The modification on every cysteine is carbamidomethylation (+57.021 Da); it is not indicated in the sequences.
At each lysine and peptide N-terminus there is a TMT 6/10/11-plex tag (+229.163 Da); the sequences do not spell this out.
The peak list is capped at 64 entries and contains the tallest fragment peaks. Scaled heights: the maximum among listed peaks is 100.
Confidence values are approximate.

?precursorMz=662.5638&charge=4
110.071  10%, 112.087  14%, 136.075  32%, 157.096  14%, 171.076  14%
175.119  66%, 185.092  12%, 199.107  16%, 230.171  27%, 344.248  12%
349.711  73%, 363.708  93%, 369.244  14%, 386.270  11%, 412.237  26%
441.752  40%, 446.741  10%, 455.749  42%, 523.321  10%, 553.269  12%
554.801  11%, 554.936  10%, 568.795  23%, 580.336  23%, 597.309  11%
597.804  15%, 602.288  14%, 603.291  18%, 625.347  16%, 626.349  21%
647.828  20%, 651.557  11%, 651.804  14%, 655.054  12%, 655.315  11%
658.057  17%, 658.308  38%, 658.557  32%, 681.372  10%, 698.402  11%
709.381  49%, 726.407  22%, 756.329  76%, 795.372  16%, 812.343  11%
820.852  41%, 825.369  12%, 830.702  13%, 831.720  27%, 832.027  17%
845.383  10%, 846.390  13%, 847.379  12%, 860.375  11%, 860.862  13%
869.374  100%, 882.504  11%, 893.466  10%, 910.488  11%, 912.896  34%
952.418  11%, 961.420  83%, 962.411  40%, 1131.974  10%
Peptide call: not identified
Neutral mass: 2646.226 Da

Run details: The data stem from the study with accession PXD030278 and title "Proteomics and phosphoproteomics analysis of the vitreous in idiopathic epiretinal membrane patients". Derived from Homo sapiens. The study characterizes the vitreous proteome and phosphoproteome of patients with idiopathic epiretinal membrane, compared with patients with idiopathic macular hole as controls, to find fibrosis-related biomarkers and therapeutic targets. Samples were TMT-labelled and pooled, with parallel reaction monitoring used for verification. Sample conditions: material: vitreous humor. Proteolysis: trypsin. Spectra from Orbitrap Exploris 480, fragmentation method HCD.